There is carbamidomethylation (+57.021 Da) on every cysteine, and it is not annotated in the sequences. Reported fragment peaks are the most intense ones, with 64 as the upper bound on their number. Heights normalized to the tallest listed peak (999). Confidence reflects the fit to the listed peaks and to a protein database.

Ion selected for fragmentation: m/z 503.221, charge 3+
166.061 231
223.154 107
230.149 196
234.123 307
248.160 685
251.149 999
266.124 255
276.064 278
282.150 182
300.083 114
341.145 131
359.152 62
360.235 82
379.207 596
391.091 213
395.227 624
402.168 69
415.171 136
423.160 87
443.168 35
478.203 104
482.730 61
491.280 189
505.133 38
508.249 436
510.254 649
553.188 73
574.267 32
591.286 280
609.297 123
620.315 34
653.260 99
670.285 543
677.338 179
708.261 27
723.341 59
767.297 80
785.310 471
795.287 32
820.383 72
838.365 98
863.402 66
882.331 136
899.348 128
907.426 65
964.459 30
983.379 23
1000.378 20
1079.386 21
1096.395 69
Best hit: IHQETNDCDFTK, confident, 99%
Theoretical neutral mass: 1506.6409 Da
Bonds covered: 9 of 11
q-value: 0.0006
Precursor neutral mass: 1506.641 Da
Termini: one end was not made by the enzyme
Stretches of unproven order: I1-H2, T11-K12
Ion assignments: y2 248.160, y3 395.227, y4 510.254, y5 670.285, y6 785.310, y7 899.348, b2 251.149, b3 379.207, b4 508.249, b5 609.297, b6 723.341, b7 838.365, y2-H2O 230.149, y5-NH3 653.260, y6-H2O 767.297, y7-NH3 882.331, y8-NH3 983.379, b5-H2O 591.286, b9-NH3 1096.395, a2 223.154, internal HQ 266.124, internal DC 276.064, internal QET-H2O 341.145, internal QET 359.152, internal DCD 391.091, internal NDCD 505.133

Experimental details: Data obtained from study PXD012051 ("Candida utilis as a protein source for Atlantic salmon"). The sample comes from Salmo salar. Sample details: material: blood plasma. enzyme=trypsin. The measurements were made on Q Exactive.